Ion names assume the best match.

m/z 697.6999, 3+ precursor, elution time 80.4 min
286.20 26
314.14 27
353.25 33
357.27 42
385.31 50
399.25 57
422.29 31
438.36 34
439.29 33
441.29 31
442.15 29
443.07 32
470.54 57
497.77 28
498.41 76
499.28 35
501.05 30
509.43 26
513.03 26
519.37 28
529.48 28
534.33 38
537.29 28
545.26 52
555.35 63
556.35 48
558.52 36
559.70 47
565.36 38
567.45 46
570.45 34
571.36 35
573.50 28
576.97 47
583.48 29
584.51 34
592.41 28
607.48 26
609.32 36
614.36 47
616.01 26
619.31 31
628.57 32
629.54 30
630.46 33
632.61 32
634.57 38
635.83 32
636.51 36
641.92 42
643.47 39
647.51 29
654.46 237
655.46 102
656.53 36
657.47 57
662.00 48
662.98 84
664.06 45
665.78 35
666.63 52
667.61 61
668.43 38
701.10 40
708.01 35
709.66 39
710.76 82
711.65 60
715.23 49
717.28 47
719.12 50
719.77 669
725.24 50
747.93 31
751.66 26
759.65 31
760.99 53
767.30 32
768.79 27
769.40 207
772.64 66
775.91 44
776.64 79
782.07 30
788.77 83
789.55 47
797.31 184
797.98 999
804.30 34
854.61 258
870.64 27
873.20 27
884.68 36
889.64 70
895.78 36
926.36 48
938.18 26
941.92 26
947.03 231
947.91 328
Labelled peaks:
441.29: y3 +HER
719.77: y13²⁺
797.31: y15²⁺ +GV
947.03: y18²⁺ +DAL
314.14: b3 +VVD
385.31: b4 +A
498.41: b5 +L
555.35: b6 +G
654.46: b7 +V
710.76: y13-H2O²⁺ or y13-NH3²⁺
788.77: y15-H2O²⁺ or y15-NH3²⁺
499.28: b5 iso1
655.46: b7 iso1
Best hit: VVDALGVPIDGK(carb)GALSDHER
How sure: strong
PTMs: carbamylation on K12
Precursor error: +1.1 ppm
Backbone bonds with an ion: 7 of 19
Observed mass: 2090.078 Da
Stretches of unproven order: P8-D17, H18-R20

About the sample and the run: Species listed for the study: Triticum aestivum and [Pennisetum] glaucum subsp. monodii. Recorded for this sample: extract: total protein, SDS-PAGE pre-fractionated, in-gel tryptic digest. Proteolysis was carried out with trypsin. The measurements used LTQ Orbitrap Elite as the mass spectrometer and CID for fragmentation. Fragment tolerance: 0.5 m/z.